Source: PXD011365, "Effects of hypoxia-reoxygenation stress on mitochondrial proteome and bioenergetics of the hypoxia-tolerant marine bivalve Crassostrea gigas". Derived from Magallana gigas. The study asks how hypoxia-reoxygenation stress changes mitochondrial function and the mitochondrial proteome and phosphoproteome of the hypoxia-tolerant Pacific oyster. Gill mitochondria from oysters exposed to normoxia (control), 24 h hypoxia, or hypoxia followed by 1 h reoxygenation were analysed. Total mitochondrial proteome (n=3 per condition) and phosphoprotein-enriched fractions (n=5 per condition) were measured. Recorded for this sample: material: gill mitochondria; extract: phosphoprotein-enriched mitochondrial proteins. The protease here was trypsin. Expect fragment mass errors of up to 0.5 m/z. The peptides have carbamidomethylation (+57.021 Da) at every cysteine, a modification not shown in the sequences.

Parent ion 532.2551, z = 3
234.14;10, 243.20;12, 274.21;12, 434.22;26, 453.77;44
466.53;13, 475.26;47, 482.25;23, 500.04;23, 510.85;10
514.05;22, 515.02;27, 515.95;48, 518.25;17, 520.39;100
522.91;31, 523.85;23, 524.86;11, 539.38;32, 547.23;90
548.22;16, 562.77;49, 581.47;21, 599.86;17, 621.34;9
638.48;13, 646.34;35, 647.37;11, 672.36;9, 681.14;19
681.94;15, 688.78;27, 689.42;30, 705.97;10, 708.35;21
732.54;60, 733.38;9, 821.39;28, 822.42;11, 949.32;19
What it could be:
  ESETAPGNYVLCVR, 0.99
Intensity explained: 36%; Bond coverage: 6 of 13; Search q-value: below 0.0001; Stretches of unproven order: E1-A5, P6-G7, N8-Y9, V13-R14
Fragment ions: 274.21: y2, 434.22: y3, 547.23: y4, 646.34: y5, 539.38: y9(2+), 518.25: b5, 672.36: b7, 949.32: b9, 475.26: b9(2+), 581.47: b11(2+), 515.95: b10-18(2+), 548.22: y4 13C, 647.37: y5 13C